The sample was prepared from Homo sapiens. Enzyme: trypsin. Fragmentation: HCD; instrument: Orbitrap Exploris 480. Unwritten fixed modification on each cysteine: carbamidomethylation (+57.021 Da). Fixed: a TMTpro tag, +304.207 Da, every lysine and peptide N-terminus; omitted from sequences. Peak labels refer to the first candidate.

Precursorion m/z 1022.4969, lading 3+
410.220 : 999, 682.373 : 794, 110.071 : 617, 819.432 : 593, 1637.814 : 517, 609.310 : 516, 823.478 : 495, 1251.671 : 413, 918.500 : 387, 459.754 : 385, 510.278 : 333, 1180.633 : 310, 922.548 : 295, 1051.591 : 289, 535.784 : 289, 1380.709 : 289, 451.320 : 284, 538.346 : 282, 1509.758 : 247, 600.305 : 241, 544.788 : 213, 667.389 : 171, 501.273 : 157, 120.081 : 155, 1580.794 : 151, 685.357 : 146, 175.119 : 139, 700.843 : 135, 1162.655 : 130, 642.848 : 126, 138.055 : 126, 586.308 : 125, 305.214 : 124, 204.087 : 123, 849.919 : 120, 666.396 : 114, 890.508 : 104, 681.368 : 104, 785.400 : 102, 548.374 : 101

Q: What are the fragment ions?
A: {"y1 +R": 175.119, "y4 +HLL": 538.346, "y5 +E": 667.389, "y7 +GV": 823.478, "y8 +V": 922.548, "y9 +E": 1051.591, "y10 +E": 1180.633, "y11 +A": 1251.671, "y12 +E": 1380.709, "y13 +E": 1509.758, "y14 +A": 1580.794, "y15 +G": 1637.814, "b3 +TFE": 682.373, "b4 +H": 819.432, "b4 2+": 410.220, "b5 +V": 918.500, "b5 2+": 459.754, "b6 2+ +T": 510.278, "b6-H2O 2+": 501.273, "b7-H3PO4 2+": 544.788, "b8-H3PO4 2+": 609.310, "a5": 890.508, "immonium H": 110.071, "immonium F": 120.081, "intact tag": 305.214}

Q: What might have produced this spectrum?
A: TFEHVTS(+79.97)EIGAEEAEEVGVEHLLR
P(correct): 0.85
Not ruled out: TFEHVT(+79.97)SEIGAEEAEEVGVEHLLR 0.15
Positional isomers that this scan does not fully resolve.

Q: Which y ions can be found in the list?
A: y1, y4, y5, y7, y8, y9, y10, y11, y12, y13, y14 and y15.

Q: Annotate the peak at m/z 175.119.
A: The peak at m/z 175.119 belongs to y1, i.e. the last residue (R), charge 1+.

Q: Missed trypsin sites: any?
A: Zero missed sites.